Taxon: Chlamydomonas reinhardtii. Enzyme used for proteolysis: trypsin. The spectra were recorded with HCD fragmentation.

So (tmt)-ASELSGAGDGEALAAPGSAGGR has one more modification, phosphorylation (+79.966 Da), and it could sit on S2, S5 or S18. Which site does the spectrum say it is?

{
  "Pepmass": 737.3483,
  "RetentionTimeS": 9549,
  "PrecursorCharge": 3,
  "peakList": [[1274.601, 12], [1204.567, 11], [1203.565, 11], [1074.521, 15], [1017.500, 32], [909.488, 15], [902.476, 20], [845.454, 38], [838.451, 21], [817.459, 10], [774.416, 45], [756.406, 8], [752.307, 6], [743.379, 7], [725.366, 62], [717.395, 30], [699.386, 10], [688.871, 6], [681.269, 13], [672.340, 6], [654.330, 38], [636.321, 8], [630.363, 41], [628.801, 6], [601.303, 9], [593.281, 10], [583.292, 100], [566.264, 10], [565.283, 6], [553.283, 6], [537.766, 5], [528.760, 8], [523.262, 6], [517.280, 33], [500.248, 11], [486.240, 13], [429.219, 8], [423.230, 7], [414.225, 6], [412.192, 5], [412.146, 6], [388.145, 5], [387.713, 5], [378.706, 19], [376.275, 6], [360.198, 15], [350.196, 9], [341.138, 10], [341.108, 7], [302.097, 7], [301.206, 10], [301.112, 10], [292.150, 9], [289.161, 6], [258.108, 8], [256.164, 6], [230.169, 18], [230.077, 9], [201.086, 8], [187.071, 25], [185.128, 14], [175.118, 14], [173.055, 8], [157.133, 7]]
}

S18 accounts for b6 at 774.416, b7 at 845.454 and b9 at 1017.500, which S5 cannot do. It is S18, and not S2, that fits b4 at 630.363, b6 at 774.416 and b7 at 845.454. Site: S18. Peptide: (tmt)-ASELSGAGDGEALAAPGS(ph)AGGR.

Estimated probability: 99%
Annotation: internal AL-CO = 157.133; internal GD = 173.055; y1 = 175.118; internal AL = 185.128; internal GE = 187.071; internal EA = 201.086; internal GDG = 230.077; whole tag = 230.169; internal ALA = 256.164; internal GEA = 258.108; y3 = 289.161; y7-H3PO4²⁺ = 292.150; internal GAGD = 301.112; b1 = 301.206; internal DGE = 302.097; y7²⁺ = 341.138; y4 = 360.198; y5-H3PO4 = 429.219; y6-H3PO4 = 486.240; b3 = 517.280; y7-H3PO4 = 583.292; b4 = 630.363; y8-H3PO4 = 654.330; y7 = 681.269; b5-H2O = 699.386; b5 = 717.395; y9-H3PO4 = 725.366; y8 = 752.307; b6-H2O = 756.406; b6 = 774.416; a7 = 817.459; y10-H3PO4 = 838.451; b7 = 845.454; b8 = 902.476; y11-H3PO4 = 909.488; b9 = 1017.500; b10 = 1074.521; b11 = 1203.565; b11 iso1 = 1204.567; b12 = 1274.601